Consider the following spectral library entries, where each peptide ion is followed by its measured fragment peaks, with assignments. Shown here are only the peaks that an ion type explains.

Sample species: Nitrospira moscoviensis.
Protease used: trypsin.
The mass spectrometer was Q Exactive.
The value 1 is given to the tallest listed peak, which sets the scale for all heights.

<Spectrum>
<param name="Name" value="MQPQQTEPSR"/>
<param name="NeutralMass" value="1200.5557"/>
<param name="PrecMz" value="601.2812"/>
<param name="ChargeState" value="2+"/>
<mz>84.045 101.071 104.053 175.118 198.122 226.117 243.078 257.123 260.105 342.175 354.175 359.202 414.203 455.220 463.217 471.733 488.242 584.259 589.287 700.317 717.347 828.373 845.399 942.458</mz>
<intensity>0.031 0.077 0.987 0.198 0.067 0.353 0.180 0.037 0.276 0.061 0.086 0.301 0.050 0.032 0.115 0.338 0.094 0.047 0.184 0.036 0.292 0.053 0.091 1.000</intensity>
<ion>"immonium E-H2O" "immonium Q" "immonium M" "y1" "int. QP-CO" "int. QP" "b2-NH3" "int. QQ" "b2" "y3-NH3" "int. QPQ" "y3" "y7-H2O²⁺" "int. PQQT" "y8-NH3²⁺" "y8²⁺" "y4" "int. PQQTE" "y5" "y6-NH3" "y6" "y7-NH3" "y7" "y8"</ion>
</Spectrum>
Confidence: very high